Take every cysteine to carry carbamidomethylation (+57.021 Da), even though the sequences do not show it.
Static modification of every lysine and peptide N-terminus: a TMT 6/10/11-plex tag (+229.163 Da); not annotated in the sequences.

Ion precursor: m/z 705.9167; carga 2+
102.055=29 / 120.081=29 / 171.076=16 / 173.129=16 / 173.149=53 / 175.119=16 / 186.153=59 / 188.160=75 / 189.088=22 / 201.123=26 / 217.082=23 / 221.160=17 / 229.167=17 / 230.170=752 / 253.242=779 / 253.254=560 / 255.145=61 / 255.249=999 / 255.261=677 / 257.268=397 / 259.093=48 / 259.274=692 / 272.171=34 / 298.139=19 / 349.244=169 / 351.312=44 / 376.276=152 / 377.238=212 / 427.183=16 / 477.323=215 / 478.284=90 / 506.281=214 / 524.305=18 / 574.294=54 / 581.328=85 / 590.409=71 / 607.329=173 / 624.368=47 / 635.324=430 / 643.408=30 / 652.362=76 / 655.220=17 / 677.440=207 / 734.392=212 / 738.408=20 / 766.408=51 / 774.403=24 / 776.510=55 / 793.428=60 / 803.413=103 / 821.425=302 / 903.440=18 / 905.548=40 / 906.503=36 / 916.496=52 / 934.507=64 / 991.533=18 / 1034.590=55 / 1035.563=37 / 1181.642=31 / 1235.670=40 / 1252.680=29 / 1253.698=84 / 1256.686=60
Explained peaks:
m/z 230.17: cleaved tag
m/z 635.32: b3
m/z 821.43: b5
m/z 477.32: y2
m/z 506.28: b2
m/z 734.39: b4
m/z 377.24: b1
m/z 677.44: y4
m/z 607.33: a3
m/z 349.24: a1
m/z 376.28: y1
m/z 803.41: b5-H2O
m/z 478.28: a2
m/z 590.41: y3
m/z 934.51: b6
m/z 793.43: a5
m/z 1034.59: y7
m/z 776.51: y5
m/z 916.50: b6-H2O
m/z 905.55: y6
m/z 1035.56: b7
m/z 102.06: immonium E
m/z 120.08: immonium F
Top hit: FEEVSITK
Match probability: 99%
Other contenders: nothing close
Modifications: only the fixed ones
Molecular formula: C59[13C]8H109N11[15N]2O19
Theoretical neutral mass: 1409.8172 Da
Error: +1.2 ppm
Explained intensity: 41%
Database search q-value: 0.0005
Protein match: Chaperonin GroEL (MGAL_10B065034, A0A8B6GSX9)
Probable co-eluting peptide: FFGANTESEESLSSQPR, 3+, precursor 705.68. Ions: y1 175.12, y2 272.17, b2 524.31, y5 574.29, b3 581.33, b4 652.36, b5 766.41

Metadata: Organism of origin: Mytilus galloprovincialis. The sample: material: oocytes; multiplexed conditions: seawater control, DMSO 1.5 M, ethylene glycol 1.5 M, each cryoprotectant with flash freezing or monitored slow freezing; fraction: 4. Peptides were generated by digestion with trypsin. The mass spectrometer was LTQ Orbitrap Elite.